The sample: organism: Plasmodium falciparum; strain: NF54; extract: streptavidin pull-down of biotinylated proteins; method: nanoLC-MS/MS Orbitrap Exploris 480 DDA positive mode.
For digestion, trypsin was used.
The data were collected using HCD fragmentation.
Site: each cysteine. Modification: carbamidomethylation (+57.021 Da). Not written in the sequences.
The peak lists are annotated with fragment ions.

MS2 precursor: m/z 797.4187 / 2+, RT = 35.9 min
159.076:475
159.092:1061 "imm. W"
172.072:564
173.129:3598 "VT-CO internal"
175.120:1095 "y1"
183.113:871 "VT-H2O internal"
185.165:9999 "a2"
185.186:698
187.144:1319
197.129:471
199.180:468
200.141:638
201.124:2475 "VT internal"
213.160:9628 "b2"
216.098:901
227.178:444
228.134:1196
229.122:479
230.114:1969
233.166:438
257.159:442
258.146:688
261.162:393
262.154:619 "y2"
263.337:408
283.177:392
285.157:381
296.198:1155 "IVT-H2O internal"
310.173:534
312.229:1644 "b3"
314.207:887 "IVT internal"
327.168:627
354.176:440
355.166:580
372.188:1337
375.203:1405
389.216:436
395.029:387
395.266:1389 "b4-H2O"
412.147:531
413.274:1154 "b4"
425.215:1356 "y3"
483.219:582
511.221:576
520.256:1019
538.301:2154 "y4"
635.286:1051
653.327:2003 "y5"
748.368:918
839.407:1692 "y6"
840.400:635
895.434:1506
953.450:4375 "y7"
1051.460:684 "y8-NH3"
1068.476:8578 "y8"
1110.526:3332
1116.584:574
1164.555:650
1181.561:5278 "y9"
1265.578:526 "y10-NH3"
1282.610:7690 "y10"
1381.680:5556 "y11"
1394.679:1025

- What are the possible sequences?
  VIVTIDNWDIYSR
Probability correct: 0.99

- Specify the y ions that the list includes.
  y1, y2, y3, y4, y5, y6, y7, y8, y9, y10 and y11.